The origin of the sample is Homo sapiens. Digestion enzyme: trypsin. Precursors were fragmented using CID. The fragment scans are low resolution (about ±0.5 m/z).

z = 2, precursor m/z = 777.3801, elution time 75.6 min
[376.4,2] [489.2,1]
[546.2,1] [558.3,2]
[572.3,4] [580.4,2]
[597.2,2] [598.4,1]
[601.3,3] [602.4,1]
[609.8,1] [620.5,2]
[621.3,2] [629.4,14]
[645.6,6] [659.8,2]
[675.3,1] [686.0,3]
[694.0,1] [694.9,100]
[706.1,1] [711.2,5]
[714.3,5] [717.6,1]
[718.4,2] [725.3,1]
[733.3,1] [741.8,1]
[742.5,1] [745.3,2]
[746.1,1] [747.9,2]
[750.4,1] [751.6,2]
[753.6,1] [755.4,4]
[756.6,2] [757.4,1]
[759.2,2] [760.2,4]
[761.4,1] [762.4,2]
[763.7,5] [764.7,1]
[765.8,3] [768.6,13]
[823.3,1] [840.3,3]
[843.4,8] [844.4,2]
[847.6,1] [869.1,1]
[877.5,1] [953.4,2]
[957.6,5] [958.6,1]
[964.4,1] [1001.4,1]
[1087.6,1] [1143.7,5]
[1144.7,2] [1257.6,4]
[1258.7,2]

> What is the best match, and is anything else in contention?
[TMT6plex]-EEILENWNMF
Estimated confidence: almost certain

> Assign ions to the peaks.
[(601.3, "b3"), (602.4, "b3 iso1"), (711.2, "y5"), (714.3, "b4"), (768.6, "precursor-H2O++"), (840.3, "y6"), (843.4, "b5"), (844.4, "b5 iso1"), (957.6, "b6"), (958.6, "b6 iso1"), (1143.7, "b7"), (1144.7, "b7 iso1"), (1257.6, "b8"), (1258.7, "b8 iso1")]

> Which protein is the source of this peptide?
Reticulocalbin-1 (RCN1, Q15293), residues 303 to 312.

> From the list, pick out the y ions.
y5 and y6.